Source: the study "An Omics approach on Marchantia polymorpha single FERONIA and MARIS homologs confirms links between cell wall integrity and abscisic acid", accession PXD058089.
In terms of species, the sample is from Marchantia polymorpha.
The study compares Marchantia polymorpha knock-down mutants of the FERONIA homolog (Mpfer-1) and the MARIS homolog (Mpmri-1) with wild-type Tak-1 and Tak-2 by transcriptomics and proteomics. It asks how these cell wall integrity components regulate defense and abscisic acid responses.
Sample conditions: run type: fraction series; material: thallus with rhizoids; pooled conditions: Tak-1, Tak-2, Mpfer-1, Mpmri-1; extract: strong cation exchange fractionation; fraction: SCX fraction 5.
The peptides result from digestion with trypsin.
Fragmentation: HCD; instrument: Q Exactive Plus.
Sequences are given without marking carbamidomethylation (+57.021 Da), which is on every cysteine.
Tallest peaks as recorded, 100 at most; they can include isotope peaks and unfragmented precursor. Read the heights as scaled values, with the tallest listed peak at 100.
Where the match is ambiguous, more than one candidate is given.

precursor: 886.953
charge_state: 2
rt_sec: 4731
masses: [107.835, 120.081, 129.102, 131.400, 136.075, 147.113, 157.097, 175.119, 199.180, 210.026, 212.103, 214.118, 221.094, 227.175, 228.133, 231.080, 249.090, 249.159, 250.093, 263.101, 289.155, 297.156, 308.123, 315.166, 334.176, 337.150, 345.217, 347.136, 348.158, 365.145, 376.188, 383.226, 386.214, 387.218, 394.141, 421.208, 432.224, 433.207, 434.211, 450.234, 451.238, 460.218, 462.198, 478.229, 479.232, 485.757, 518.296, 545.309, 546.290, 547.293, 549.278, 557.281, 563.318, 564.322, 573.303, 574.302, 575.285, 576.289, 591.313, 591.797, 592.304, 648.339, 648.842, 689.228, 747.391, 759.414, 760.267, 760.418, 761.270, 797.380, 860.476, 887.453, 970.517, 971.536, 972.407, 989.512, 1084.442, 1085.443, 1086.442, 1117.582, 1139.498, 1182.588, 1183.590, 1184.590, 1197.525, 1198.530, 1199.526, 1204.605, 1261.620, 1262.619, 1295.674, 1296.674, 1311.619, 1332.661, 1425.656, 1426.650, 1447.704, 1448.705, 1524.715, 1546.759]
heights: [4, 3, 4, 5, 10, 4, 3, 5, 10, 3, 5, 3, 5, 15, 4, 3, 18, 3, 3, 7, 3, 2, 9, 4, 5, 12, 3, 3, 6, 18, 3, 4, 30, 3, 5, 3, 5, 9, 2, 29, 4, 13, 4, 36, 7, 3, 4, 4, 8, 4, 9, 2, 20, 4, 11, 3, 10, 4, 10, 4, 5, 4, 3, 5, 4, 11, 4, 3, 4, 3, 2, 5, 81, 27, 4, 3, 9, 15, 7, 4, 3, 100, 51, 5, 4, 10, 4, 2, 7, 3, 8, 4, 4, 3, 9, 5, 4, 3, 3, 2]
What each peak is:
- 175.12: y1
- 386.21: y3
- 549.28: y4
- 759.41: y6
- 970.52: y8
- 485.76: y8^2
- 1182.59: y10
- 591.80: y10^2
- 1295.67: y11
- 648.34: y11^2
- 315.17: b4
- 478.23: b5
- 591.31: b6
- 297.16: b4-18
- 460.22: b5-18
- 573.30: b6-18
- 450.23: a5
- 563.32: a6
- 212.10: int PN
- 221.09: int GY
- 308.12: int SGY
- 334.18: int GYI
- 365.15: int GSGY
- 421.21: int SGYI
- 136.08: imm(Y)
- 387.22: y3 M+1
- 451.24: a5 M+1
- 479.23: b5 M+1
- 564.32: a6 M+1
- 574.30: b6-18 M+1
- 592.30: y10^2 M+1
- 648.84: y11^2 M+1
- 760.42: y6 M+1
- 1183.59: y10 M+1
- 1184.59: y10 M+2
- 1296.67: y11 M+1
Possible identities: {"IGSGYIPDPNPLYPNR": "secure"}
PTMs: none; Elemental formula: C81H121N21O24; Calculated mass: 1771.8893 Da; Matched intensity: 60%; Bond coverage: 8 of 15; Protein's organism: Marchantia polymorpha; Neutral mass: 1771.891 Da